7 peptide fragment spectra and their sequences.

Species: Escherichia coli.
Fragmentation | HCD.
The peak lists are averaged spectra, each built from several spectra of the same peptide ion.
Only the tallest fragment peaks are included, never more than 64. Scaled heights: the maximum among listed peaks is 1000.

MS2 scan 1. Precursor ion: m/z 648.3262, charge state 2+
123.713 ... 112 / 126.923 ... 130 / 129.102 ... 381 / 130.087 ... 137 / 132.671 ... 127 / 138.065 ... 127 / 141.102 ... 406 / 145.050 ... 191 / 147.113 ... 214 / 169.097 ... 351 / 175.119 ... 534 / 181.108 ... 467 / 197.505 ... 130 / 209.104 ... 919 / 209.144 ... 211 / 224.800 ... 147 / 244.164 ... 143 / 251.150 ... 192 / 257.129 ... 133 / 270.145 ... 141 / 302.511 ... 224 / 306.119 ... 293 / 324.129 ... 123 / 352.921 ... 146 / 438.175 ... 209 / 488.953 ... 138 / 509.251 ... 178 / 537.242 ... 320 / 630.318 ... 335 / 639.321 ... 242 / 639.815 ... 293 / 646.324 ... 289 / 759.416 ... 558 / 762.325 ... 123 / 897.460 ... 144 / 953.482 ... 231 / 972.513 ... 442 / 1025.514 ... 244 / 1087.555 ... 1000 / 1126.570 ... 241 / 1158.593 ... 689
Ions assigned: 175.119 (y1) | 646.324 (y5) | 759.416 (y6) | 972.513 (y8) | 1087.555 (y9) | 1158.593 (y10) | 209.104 (b2) | 324.129 (b3) | 438.175 (b4) | 537.242 (b5) | 306.119 (b3-18) | 181.108 (a2) | 509.251 (a5) | 639.321 (prec-18^2+) | 639.815 (prec-17^2+) | 257.129 (int. QQ)
Putative peptide: HADNVINQQTR
Probability correct: 0.99
Intensity explained: 57%; Stretches of unproven order: N7-T10

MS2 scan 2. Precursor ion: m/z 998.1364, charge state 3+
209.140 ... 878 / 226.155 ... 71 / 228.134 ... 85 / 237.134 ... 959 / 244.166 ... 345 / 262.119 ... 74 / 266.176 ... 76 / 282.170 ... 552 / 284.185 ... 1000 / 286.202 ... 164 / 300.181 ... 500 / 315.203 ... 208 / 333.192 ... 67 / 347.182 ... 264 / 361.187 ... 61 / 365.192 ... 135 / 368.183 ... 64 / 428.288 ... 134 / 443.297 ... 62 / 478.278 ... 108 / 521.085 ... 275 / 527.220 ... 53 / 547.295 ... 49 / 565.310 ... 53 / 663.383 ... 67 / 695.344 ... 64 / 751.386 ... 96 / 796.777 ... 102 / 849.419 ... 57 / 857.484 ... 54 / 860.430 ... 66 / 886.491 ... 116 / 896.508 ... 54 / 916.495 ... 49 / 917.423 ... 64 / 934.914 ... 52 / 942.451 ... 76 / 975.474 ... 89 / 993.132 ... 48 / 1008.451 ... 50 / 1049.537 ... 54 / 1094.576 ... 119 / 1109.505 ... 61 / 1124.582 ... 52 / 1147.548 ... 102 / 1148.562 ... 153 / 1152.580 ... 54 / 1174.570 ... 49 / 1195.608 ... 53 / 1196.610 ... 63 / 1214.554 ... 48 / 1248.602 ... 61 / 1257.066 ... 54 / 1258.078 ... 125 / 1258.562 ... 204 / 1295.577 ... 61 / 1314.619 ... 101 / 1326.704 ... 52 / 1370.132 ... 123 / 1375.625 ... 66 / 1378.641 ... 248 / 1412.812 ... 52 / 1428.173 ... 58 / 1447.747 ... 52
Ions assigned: 244.166 (y2) | 315.203 (y3) | 443.297 (y4) | 663.383 (y6) | 1124.582 (y9) | 1195.608 (y10) | 849.419 (y13^2+) | 942.451 (y15^2+) | 1214.554 (y20^2+) | 1258.078 (y21^2+) | 1314.619 (y22^2+) | 1378.641 (y23^2+) | 1428.173 (y24^2+) | 237.134 (b2) | 365.192 (b3) | 478.278 (b4) | 565.310 (b5) | 751.386 (b7) | 1109.505 (b10) | 1295.577 (b12) | 934.914 (b16^2+) | 1008.451 (b17^2+) | 226.155 (y2-18) | 1370.132 (y23-17^2+) | 347.182 (b3-18) | 547.295 (b5-18) | 209.140 (a2) | 228.134 (int. VQ) | 1196.610 (y10 iso1) | 1258.562 (y21^2+ iso1)
Putative peptide: HVQLSGEGWDADRC(+57.02)WAFWQGYKAPK
Probability correct: 0.99
Intensity explained: 51%; Stretches of unproven order: G6-E7, G8-D10, A11-D12, R13-W15, W18-Q19, G20-Y21, P24-K25

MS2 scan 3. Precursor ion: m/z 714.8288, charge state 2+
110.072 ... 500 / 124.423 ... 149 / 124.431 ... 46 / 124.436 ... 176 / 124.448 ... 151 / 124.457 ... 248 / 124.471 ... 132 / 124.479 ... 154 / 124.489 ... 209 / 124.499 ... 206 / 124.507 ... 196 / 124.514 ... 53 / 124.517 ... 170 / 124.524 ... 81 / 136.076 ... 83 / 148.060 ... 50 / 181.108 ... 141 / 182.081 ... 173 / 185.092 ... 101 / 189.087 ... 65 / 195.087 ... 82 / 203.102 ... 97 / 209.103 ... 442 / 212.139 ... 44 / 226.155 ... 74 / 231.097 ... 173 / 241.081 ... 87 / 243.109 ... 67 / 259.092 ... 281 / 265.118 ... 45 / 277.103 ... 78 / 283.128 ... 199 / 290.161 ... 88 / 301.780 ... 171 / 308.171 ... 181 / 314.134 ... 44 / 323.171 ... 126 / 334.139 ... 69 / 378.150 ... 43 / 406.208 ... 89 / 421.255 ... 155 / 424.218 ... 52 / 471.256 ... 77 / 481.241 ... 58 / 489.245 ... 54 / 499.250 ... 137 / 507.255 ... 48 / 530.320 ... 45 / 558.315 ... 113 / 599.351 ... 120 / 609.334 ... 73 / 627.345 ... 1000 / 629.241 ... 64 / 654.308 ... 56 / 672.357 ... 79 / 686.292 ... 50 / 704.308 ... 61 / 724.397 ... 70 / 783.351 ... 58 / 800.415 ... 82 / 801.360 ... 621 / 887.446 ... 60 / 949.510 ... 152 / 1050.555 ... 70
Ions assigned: 182.081 (y1) | 283.128 (y2) | 629.241 (y6) | 209.103 (b2) | 308.171 (b3) | 421.255 (b4) | 558.315 (b5) | 672.357 (b6) | 800.415 (b7) | 887.446 (b8) | 265.118 (y2-18) | 290.161 (b3-18) | 181.108 (a2) | 530.320 (a5) | 110.072 (immonium H) | 136.076 (immonium Y)
Putative peptide: HAVIHNQSN(+0.98)GSTY
Probability correct: 0.99
Intensity explained: 27%; Stretches of unproven order: H1-A2, N9-S11

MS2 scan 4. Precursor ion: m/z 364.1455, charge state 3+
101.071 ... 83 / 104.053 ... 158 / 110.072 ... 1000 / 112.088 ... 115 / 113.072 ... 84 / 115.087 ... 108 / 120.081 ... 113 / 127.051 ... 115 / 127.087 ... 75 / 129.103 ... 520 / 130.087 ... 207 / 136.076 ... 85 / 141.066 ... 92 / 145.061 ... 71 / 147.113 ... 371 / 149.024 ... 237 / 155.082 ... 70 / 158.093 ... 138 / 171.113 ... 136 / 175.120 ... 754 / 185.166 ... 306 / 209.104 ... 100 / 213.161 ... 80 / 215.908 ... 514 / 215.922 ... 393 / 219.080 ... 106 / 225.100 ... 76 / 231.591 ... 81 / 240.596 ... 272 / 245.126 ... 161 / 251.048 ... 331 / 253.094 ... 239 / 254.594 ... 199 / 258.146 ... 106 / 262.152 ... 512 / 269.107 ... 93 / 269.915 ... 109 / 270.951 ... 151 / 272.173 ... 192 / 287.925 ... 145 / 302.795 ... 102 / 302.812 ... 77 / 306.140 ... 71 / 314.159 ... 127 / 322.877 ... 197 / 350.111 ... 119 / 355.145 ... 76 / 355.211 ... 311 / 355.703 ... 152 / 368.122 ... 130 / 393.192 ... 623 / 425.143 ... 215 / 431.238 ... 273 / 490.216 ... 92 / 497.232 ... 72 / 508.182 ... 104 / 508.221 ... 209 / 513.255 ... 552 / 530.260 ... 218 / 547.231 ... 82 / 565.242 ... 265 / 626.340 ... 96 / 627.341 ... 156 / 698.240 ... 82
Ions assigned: 175.120 (y1) | 262.152 (y2) | 393.192 (y3) | 508.221 (y4) | 565.242 (y5) | 253.094 (b2) | 127.051 (b2^2+) | 368.122 (b3) | 425.143 (b4) | 698.240 (b7) | 158.093 (y1-17) | 245.126 (y2-17) | 490.216 (y4-18) | 547.231 (y5-18) | 350.111 (b3-18) | 508.182 (b5-18) | 254.594 (b5-18^2+) | 225.100 (a2) | 219.080 (int. MS) | 104.053 (immonium M) | 110.072 (immonium H) | 112.088 (immonium R-17)
Putative peptide: HDDGTGDMSR
Probability correct: 0.99
Intensity explained: 42%; Stretches of unproven order: H1-D2

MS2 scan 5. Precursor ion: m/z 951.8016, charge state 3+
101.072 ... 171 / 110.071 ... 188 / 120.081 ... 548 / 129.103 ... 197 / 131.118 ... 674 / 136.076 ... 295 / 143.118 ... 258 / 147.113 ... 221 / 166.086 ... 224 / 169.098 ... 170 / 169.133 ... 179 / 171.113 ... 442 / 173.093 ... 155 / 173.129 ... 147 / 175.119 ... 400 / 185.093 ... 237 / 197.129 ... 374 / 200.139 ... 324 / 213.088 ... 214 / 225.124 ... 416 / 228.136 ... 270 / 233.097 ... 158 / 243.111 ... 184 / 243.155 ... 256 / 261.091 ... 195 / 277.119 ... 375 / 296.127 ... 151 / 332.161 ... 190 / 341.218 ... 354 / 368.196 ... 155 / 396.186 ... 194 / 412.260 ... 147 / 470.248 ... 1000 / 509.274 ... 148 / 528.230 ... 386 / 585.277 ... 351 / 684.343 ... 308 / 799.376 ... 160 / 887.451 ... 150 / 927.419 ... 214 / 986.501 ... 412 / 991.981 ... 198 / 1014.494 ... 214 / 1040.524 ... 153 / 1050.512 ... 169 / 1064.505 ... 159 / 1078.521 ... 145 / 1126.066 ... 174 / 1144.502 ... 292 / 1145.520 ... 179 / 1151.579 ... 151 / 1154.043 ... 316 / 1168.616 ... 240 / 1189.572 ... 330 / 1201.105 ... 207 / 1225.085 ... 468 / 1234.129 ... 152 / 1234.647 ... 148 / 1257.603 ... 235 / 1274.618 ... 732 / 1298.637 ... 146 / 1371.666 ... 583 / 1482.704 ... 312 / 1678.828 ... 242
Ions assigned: 175.119 (y1) | 470.248 (y4) | 585.277 (y5) | 684.343 (y6) | 799.376 (y7) | 927.419 (y8) | 1040.524 (y9) | 1274.618 (y11) | 1371.666 (y12) | 171.113 (b2) | 1257.603 (y11-17) | 396.186 (b5-18) | 509.274 (b6-18) | 143.118 (a2) | 332.161 (int. PSF) | 528.230 (int. PDTVD) | 101.072 (immonium Q) | 110.071 (immonium H) | 120.081 (immonium F)
Putative peptide: GLAGN(+0.98)LPDTVDIDSIPSFIQDVN(+0.98)THGR
Probability correct: 0.90
Intensity explained: 38%; Stretches of unproven order: G1-L2, A3-I15, S17-F18, T24-G26

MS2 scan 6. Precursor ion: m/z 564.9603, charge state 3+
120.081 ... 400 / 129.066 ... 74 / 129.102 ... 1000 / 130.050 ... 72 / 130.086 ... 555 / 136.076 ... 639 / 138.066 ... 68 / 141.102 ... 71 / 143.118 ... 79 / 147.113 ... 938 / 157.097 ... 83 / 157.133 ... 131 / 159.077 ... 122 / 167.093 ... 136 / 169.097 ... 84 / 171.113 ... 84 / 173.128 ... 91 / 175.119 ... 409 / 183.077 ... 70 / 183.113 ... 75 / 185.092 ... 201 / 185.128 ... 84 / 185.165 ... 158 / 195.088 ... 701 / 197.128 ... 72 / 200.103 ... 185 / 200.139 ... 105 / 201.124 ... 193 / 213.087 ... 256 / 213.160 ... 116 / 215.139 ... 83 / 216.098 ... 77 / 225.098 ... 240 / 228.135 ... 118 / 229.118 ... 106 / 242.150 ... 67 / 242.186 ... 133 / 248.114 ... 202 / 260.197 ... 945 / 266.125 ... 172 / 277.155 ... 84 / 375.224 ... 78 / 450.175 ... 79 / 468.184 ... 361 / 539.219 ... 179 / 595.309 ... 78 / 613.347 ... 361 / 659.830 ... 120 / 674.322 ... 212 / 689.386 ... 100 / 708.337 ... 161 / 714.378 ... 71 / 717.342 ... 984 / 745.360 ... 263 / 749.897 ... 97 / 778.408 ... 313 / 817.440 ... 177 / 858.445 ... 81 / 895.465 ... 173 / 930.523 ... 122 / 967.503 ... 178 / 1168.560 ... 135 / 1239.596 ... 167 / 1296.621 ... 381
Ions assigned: 147.113 (y1) | 260.197 (y2) | 375.224 (y3) | 613.347 (y11^2+) | 714.378 (y13^2+) | 749.897 (y14^2+) | 778.408 (y15^2+) | 195.088 (b2) | 266.125 (b3) | 468.184 (b5) | 539.219 (b6) | 595.309 (b12^2+) | 659.830 (b13^2+) | 717.342 (b14^2+) | 129.102 (y1-18) | 130.086 (y1-17) | 242.186 (y2-18) | 248.114 (b3-18) | 450.175 (b5-18) | 708.337 (b14-18^2+) | 167.093 (a2) | 129.066 (int. GA) | 141.102 (int. AP-28) | 159.077 (int. AS) | 169.097 (int. AP) | 200.139 (int. LN-28) | 201.124 (int. DL-28) | 216.098 (int. GAS) | 228.135 (int. LN) | 229.118 (int. DL)
Putative peptide: HGASDAPLRLNGEDLK
Probability correct: 0.99
Intensity explained: 60%; Stretches of unproven order: S4-D5, P7-G12

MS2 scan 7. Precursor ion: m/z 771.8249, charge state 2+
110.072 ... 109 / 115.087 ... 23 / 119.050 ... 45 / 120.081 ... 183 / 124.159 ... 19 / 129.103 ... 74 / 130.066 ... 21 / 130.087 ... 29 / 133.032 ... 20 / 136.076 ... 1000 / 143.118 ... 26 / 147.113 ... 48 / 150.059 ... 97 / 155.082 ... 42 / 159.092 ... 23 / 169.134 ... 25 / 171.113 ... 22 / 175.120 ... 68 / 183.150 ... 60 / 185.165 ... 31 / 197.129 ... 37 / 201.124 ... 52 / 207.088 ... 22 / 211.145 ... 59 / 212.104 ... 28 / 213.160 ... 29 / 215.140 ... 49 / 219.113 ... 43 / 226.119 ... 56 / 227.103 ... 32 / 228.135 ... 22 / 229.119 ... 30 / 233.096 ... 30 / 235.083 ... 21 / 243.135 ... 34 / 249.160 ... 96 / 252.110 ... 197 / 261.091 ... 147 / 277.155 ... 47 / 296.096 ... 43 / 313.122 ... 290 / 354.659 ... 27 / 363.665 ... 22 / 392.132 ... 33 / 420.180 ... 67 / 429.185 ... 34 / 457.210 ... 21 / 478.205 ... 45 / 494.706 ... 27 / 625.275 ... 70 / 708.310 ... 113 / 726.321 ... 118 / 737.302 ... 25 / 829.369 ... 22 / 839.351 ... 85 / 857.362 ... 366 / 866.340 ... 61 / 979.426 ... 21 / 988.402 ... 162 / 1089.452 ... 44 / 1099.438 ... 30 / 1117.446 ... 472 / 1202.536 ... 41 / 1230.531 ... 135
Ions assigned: 150.059 (y1) | 313.122 (y2) | 252.110 (b2) | 478.205 (b4) | 625.275 (b5) | 726.321 (b6) | 363.665 (b6^2+) | 857.362 (b7) | 429.185 (b7^2+) | 988.402 (b8) | 494.706 (b8^2+) | 1117.446 (b9) | 1230.531 (b10) | 235.083 (b2-17) | 708.310 (b6-18) | 354.659 (b6-18^2+) | 839.351 (b7-18) | 420.180 (b7-18^2+) | 1099.438 (b9-18) | 829.369 (a7) | 1089.452 (a9) | 1202.536 (a10) | 212.104 (int. NP) | 215.140 (int. EL-28) | 227.103 (int. PE) | 233.096 (int. TM) | 243.135 (int. EL) | 249.160 (int. LY-28) | 261.091 (int. ME) | 277.155 (int. LY) | 392.132 (int. MME) | 737.302 (int. PEFTMM) | 110.072 (immonium H) | 120.081 (immonium F) | 136.076 (immonium Y)
Putative peptide: HNPEFTMMELYM
Probability correct: 0.99
Intensity explained: 80%; Stretches of unproven order: H1-N2, P3-E4